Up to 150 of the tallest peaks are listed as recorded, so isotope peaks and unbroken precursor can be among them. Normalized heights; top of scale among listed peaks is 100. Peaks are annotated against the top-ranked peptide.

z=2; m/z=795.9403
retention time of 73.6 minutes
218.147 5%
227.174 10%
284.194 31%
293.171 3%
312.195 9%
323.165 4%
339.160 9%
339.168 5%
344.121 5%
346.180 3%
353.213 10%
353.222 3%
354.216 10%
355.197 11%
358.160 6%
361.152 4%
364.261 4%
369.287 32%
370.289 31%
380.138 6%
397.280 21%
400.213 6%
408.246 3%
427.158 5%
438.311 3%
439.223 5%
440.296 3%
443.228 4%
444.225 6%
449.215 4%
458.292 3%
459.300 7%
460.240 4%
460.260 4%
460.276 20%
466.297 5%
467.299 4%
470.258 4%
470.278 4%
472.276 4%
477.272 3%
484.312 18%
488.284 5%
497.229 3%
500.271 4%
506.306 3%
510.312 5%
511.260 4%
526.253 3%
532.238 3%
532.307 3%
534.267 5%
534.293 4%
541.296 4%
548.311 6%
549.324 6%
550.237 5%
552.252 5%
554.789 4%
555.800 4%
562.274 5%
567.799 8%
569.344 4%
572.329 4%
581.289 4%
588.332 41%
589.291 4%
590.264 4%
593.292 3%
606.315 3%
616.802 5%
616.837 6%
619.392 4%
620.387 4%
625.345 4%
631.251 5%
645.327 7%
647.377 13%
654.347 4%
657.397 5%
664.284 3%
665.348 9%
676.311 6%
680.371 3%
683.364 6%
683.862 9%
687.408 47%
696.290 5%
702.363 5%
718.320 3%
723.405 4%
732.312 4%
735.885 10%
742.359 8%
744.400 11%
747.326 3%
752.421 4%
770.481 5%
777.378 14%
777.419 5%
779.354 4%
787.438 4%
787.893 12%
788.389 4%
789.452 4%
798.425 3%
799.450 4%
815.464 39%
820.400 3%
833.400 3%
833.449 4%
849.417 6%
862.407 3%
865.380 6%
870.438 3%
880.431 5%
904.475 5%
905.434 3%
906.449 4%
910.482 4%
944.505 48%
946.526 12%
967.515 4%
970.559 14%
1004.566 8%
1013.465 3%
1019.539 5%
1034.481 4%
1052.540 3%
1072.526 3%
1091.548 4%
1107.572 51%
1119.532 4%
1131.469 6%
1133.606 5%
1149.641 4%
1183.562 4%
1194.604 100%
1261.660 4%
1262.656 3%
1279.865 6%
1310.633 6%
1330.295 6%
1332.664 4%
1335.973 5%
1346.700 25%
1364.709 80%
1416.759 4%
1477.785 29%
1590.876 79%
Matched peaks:
218.147  y2
460.276  y4
588.332  y5
687.408  y6
815.464  y7
944.505  y8
1107.572  y9
1194.604  y10
654.347  y11^2
1364.709  y12
1477.785  y13
227.174  b2
284.194  b3
397.280  b4
484.312  b5
647.377  b6
904.475  b8
798.425  y7-NH3
589.291  y10-NH3^2
645.327  y11-H2O^2
1346.700  y12-H2O
466.297  b5-H2O
369.287  a4
787.438  prec-NH3^2
1590.876  prec
470.258  int VQEL
Best candidate: LLGLSYEQVQELAK
Match confidence: almost certain, 99%
Backbone bonds with an ion: 11 of 13; Neutral mass: 1589.866 Da; Order taken from the database: E11-L12, A13-K14

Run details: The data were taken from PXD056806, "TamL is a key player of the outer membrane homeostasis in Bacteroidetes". The biological source of the sample is Flavobacterium johnsoniae. The sample: medium: CYE medium. Digestion of the proteins employed trypsin. Mass spectrometer used: timsTOF Pro.